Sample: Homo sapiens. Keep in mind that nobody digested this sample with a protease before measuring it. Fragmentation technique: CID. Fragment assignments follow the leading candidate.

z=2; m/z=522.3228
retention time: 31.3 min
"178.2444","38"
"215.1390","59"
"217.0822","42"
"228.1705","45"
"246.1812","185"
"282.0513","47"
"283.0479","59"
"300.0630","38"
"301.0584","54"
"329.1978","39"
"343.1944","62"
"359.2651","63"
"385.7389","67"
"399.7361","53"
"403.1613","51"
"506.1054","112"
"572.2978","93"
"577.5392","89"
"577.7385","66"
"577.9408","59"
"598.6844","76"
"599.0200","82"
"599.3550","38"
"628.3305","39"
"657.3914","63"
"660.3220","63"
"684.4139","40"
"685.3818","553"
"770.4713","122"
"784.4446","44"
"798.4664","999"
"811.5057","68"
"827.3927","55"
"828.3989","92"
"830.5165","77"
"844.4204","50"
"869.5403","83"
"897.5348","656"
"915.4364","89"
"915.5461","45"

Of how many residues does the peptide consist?
9 residues in total.

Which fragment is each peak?
mz,ion
798.47,b7
897.53,b8
685.38,b6
246.18,y2
770.47,a7
572.30,b5
869.54,a8
830.52,y7
359.27,y3
657.39,a6
343.19,b6(2+)
399.74,b7(2+)
228.17,y2-H2O

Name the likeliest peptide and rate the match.
GRVMQIIVK (0.99)

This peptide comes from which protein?
Protein kinase C theta type (PRKCQ, Q04759), residues 67 to 75.

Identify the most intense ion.
The annotation at m/z 798.4664 is b7, which stands for the first 7 residues (GRVMQII), charge 1+.

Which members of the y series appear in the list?
y2, y3 and y7.

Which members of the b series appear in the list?
b5, b6, b7 and b8.